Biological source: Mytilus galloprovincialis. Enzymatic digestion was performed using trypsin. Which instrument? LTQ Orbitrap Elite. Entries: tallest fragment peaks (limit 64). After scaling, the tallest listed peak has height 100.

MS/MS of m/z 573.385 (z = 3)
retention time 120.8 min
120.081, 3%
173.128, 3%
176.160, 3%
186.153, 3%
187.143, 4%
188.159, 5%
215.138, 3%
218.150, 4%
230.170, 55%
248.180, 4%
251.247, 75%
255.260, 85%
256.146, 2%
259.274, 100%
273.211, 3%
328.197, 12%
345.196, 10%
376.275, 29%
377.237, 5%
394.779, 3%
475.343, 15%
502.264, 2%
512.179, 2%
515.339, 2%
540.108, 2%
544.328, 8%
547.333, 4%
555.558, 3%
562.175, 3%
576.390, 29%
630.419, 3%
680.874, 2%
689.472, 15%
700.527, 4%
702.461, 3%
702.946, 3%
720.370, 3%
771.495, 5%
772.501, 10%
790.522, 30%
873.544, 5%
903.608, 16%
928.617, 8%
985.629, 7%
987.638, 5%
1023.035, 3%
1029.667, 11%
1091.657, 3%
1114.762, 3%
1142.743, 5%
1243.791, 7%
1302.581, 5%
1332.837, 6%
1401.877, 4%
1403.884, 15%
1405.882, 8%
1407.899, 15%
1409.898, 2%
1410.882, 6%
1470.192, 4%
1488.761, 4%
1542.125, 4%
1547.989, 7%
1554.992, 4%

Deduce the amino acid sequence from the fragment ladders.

The 3+ precursor at m/z 573.385 corresponds to a neutral mass of 1717.133 Da.

Series: y; read from: C-terminus; start: water plus a proton (19.018):
y1 376.275: +357.257 = K(+229.16)
y2 475.343: +99.068 = V
y3 576.390: +101.047 = T
y4 689.472: +113.082 = L/I
y5 790.522: +101.050 = T
y6 903.608: +113.086 = L/I
The last y ion falls 814.53 short of MH+, which corresponds to a stretch of undetermined residues

b ions in order from the N-terminus, measured from a proton (1.007):
b1 345.196: +344.189 = D with the terminal +229.16
b2 702.461: +357.265 = K(+229.16)
b4 928.617: +226.156 = possibly L/I + L/I
b5 1029.667: +101.050 = T
b6 1142.743: +113.076 = L/I
b7 1243.791: +101.048 = T
How far from the last b ion to MH+ minus water? 456.34 = possibly K(+229.16) + V (order not shown)

Given the precursor mass, the b ion at 702.461 and the y ion at 903.608 break bonds that are 113.08 apart: L/I

With a calculated mass of 1717.132 Da, (+229.16)-DK(+229.16)ILTITVK(+229.16) is the matched peptide. The steps do not tell L from I, so the letters chosen there are not shown by the ladders.

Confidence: confident
Fragment assignments:
230.170,intact tag
790.522,y5
376.275,y1
576.390,y3
903.608,y6
475.343,y2
689.472,y4
1029.667,b5
345.196,b1
772.501,y5-H2O
928.617,b4
1243.791,b7
1142.743,b6
1114.762,a6
702.461,b2
515.339,b5^2+